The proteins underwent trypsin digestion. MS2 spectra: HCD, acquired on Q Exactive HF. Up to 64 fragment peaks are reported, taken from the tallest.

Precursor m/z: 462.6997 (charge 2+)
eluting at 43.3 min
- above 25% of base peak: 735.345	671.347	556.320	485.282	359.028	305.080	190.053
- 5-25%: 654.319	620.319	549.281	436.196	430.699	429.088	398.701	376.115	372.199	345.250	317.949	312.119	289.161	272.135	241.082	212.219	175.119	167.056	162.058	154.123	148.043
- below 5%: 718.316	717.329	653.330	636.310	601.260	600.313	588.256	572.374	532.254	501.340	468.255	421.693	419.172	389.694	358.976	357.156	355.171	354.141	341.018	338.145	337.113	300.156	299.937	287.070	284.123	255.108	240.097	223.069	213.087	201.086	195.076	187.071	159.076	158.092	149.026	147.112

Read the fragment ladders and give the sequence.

Precursor (2+) at m/z 462.6997: neutral mass 923.385 Da.

y series, C-terminal residue first, counted from water plus a proton (19.018):
y1 175.119: +156.101 = R
y2 289.161: +114.042 = N
y3 436.196: +147.035 = M(+15.99)
y4 549.281: +113.085 = L/I
y5 620.319: +71.038 = A
y6 735.345: +115.026 = D
The gap from the last y ion to the whole peptide (MH+) is 189.05, which corresponds to M(+15.99) with the terminal +42.01

b ladder (N-terminus first), start = proton (1.007):
b1 190.053: +189.046 = M(+15.99) with the terminal +42.01
b2 305.080: +115.027 = D
b3 376.115: +71.035 = A

Matched peptide: [+42.0106]-M[+15.9949]DALM[+15.9949]NR. Calculated mass: 923.384 Da. These steps cannot tell L from I.

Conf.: 0.99
Fragment matches: [(175.119, "y1"), (289.161, "y2"), (436.196, "y3"), (549.281, "y4"), (620.319, "y5"), (735.345, "y6"), (190.053, "b1"), (305.080, "b2"), (376.115, "b3"), (158.092, "y1-NH3"), (272.135, "y2-NH3"), (372.199, "y3-CH4SO"), (419.172, "y3-NH3"), (485.282, "y4-CH4SO"), (532.254, "y4-NH3"), (556.320, "y5-CH4SO"), (671.347, "y6-CH4SO"), (717.329, "y6-H2O"), (718.316, "y6-NH3"), (241.082, "b2-CH4SO"), (287.070, "b2-H2O"), (312.119, "b3-CH4SO"), (162.058, "a1"), (430.699, "parent-CH4SO^2"), (300.156, "internal DAL")]